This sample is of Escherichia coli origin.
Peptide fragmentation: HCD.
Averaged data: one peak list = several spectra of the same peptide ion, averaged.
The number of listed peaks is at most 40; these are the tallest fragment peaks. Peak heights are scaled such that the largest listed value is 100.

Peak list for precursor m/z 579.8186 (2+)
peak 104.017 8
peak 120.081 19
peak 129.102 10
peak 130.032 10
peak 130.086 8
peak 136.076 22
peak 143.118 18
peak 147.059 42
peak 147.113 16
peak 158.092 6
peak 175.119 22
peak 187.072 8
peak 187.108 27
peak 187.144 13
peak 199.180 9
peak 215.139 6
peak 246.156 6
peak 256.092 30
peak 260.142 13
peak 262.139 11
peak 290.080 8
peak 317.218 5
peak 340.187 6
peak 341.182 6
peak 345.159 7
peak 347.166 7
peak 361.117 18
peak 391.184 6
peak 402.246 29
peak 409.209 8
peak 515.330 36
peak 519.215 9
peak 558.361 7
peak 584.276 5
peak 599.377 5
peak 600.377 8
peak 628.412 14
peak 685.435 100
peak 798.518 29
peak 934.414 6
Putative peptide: ADC[Propionamide]LGIIGVAR (confidence 0.99)
Modified residues: propionamide on C3
Chemical formula: C49H87N15O15S
Monoisotopic mass: 1157.6227 Da
Share of listed intensity explained: 45%
Backbone bonds with an ion: 8 of 10
Protein's organism: Escherichia coli
Peak identities:
- 685.435: y7
- 515.330: y5
- 402.246: y4
- 798.518: y8
- 175.119: y1
- 361.117: b3
- 628.412: y6
- 187.072: b2
- 290.080: internal DC[Propionamide]
- 345.159: internal C[Propionamide]LG
- 246.156: y2
- 158.092: y1-NH3